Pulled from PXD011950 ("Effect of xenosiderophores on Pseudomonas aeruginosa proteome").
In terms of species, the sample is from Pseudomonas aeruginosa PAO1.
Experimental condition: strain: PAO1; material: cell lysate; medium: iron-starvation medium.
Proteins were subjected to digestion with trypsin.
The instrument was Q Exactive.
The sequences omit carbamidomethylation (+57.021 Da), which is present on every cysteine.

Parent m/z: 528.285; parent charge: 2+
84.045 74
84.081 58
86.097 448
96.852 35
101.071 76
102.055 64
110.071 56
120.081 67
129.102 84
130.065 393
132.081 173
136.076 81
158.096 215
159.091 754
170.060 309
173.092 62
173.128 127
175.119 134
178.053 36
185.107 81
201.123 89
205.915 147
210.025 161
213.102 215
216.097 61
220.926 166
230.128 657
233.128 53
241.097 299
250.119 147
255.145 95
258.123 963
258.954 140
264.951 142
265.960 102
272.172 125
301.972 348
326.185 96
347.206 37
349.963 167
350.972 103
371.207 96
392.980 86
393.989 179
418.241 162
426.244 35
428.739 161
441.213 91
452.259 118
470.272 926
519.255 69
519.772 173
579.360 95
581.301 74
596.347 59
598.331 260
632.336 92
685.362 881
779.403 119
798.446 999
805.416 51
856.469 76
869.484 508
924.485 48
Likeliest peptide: WALSQPTPR
Chance of being right: 99%
Share of listed intensity explained: 59%; Cleavages seen: 7 of 8; Protein: Pyochelin synthetase PchF (pchF, Q9HWG4); Position in protein: 1470-1478; Precursor neutral mass: 1054.555 Da; Residues whose order the peaks leave open: P6-T7
Fragment matches: 175.119 y(1) | 272.172 y(2) | 470.272 y(4) | 598.331 y(5) | 685.362 y(6) | 798.446 y(7) | 869.484 y(8) | 258.123 b(2) | 371.207 b(3) | 255.145 y(2)-NH3 | 452.259 y(4)-H2O | 581.301 y(5)-NH3 | 426.244 y(8)-H2O++ | 230.128 a(2) | 519.772 p-NH3++ | 173.128 int LS-CO | 201.123 int LS | 216.097 int SQ | 84.045 imm(Q-NH3) | 86.097 imm(L/I) | 101.071 imm(Q) | 159.091 imm(W)